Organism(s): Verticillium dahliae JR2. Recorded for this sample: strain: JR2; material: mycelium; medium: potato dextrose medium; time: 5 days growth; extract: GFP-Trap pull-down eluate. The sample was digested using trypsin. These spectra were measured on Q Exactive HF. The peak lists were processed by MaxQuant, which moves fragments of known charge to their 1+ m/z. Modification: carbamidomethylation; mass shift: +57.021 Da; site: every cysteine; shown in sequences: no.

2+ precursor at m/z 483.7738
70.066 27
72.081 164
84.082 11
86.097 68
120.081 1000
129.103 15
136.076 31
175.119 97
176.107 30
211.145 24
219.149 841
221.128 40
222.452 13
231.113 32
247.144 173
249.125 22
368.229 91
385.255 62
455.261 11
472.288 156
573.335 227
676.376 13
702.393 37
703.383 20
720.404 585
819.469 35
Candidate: FVFTSPIR 0.99
PTMs: none; Elemental formula: C47H71N11O11; Matched intensity: 97%; Bonds covered: 6 of 7; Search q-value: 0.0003
Annotation: imm. F = 120.081 | a2 = 219.149 | y6 = 720.404 | y5 = 573.335 | b2 = 247.144 | imm. V = 72.081 | y4 = 472.288 | y1 = 175.119 | y3-NH3 = 368.229 | imm. L/I = 86.097 | y3 = 385.255 | int. FT-CO = 221.128 | y6-H2O = 702.393 | y7 = 819.469 | int. FT-H2O = 231.113 | imm. P = 70.066 | int. PI = 211.145 | int. FT = 249.125 | y6-NH3 = 703.383 | y4-NH3 = 455.261